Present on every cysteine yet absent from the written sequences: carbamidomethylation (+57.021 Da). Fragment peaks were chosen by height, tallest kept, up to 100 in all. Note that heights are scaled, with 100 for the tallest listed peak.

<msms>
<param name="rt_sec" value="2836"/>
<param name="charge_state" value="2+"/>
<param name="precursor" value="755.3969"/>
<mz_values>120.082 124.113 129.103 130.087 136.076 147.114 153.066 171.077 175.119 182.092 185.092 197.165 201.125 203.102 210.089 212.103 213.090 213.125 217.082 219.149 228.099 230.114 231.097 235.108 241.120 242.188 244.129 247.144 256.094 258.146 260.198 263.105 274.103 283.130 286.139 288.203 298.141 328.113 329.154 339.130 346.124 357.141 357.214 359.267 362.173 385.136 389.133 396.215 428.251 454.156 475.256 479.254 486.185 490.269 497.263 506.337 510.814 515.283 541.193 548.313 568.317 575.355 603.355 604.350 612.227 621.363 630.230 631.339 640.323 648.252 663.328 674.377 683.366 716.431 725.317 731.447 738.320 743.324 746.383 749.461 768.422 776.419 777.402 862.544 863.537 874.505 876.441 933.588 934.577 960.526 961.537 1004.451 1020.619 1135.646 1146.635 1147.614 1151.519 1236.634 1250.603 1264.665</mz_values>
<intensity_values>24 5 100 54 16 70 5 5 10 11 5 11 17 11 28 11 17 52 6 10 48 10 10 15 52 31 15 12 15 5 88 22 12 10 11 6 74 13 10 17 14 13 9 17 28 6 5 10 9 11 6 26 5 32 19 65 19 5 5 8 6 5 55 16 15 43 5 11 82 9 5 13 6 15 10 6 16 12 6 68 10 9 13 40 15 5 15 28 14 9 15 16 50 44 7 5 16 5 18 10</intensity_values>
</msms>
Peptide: GSTQ(+0.98)DSAIKDFVLK
Chance of being right: 99%
Mods: deamidation on Q4
Source protein: Protein disulfide-isomerase A4 (PDIA4, P13667)
Species: Homo sapiens
Observed mass: 1508.779 Da
Order not shown by the fragments: G1-S2
Fragment assignments: 147.114 (y1); 260.198 (y2); 359.267 (y3); 506.337 (y4); 621.363 (y5); 749.461 (y6); 862.544 (y7); 933.588 (y8); 1020.619 (y9); 510.814 (y9²⁺); 1135.646 (y10); 568.317 (y10²⁺); 1264.665 (y11); 683.366 (y12²⁺); 648.252 (b7); 1004.451 (b10); 1151.519 (b11); 1250.603 (b12); 129.103 (y1-H2O); 130.087 (y1-NH3); 242.188 (y2-H2O); 603.355 (y5-H2O); 731.447 (y6-H2O); 674.377 (y12-H2O²⁺); 228.099 (b3-H2O); 357.141 (b4-H2O); 630.230 (b7-H2O); 743.324 (b8-H2O); 746.383 (precursor-H2O²⁺); 203.102 (int. TQ(+0.98)-CO); 213.090 (int. TQ(+0.98)-H2O); 219.149 (int. FV-CO); 231.097 (int. TQ(+0.98)); 235.108 (int. DF-CO); 244.129 (int. KD); 247.144 (int. FV); 256.094 (int. DSA-H2O); 263.105 (int. DF); 274.103 (int. DSA); 328.113 (int. TQ(+0.98)D-H2O); 346.124 (int. TQ(+0.98)D); 357.214 (int. IKD); 362.173 (int. DFV); 428.251 (int. AIKD); 475.256 (int. DFVL); 490.269 (int. KDFV); 120.082 (F immonium)

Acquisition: The sample was sourced from Homo sapiens. Peptide fragmentation: HCD.